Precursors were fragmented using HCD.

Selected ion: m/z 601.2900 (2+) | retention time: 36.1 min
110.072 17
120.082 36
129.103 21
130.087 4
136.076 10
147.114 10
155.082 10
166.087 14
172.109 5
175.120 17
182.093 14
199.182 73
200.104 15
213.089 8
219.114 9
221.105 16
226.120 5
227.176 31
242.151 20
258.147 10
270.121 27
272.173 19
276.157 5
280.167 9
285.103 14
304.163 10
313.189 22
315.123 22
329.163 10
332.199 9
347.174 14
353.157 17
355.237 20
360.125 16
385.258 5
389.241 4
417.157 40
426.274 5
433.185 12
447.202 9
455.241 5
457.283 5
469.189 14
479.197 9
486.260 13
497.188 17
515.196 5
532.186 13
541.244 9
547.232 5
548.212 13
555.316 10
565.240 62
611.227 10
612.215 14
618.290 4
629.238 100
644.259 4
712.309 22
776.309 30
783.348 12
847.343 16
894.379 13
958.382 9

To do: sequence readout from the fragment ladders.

The precursor ion (m/z 601.2900, charge 2+) has a neutral mass of 1200.565 Da.

y series, read from the C-terminus, beginning at water plus a proton (19.018):
y2 270.121: +251.103 = a gap consistent with H + N
y3 417.157: +147.036 = M(+15.99)
y4 532.186: +115.029 = D
y5 629.238: +97.052 = P
y6 776.309: +147.071 = F
y7 847.343: +71.034 = A
Beyond the last y ion, up to the whole peptide (MH+): 354.23 = an unread stretch

b series, read from the N-terminus, beginning at a proton (1.007):
b2 227.176: +226.169 = a gap consistent with L/I + L/I
b3 355.237: +128.061 = Q
b4 426.274: +71.037 = A

Together the steps give [226.169]QAFPDM[+15.9949][251.103], with each open stretch written as its mass.

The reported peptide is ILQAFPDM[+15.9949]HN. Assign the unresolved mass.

226.169 Da is IL, whose residues add up to 226.168.
251.103 Da is HN, whose residues add up to 251.102.
The peptide's calculated mass is 1200.560 Da.

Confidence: secure
Annotation: 110.072 -> Imm-H | 120.082 -> Imm-F | 172.109 -> internal QA-CO | 199.182 -> a2 | 200.104 -> internal QA | 213.089 -> internal PD | 219.114 -> internal AF | 227.176 -> b2 | 242.151 -> internal LQ | 270.121 -> y2 | 285.103 -> internal M[+15.9949]H | 313.189 -> internal LQA | 315.123 -> y5^2 | 347.174 -> internal QAF | 353.157 -> y3-CH4SO | 355.237 -> b3 | 360.125 -> internal PDM[+15.9949] | 417.157 -> y3 | 426.274 -> b4 | 479.197 -> y8-H2O^2 | 497.188 -> internal PDM[+15.9949]H | 532.186 -> y4 | 565.240 -> y5-CH4SO | 611.227 -> y5-H2O | 612.215 -> y5-NH3 | 629.238 -> y5 | 712.309 -> y6-CH4SO | 776.309 -> y6 | 783.348 -> y7-CH4SO | 847.343 -> y7 | 958.382 -> y8-NH3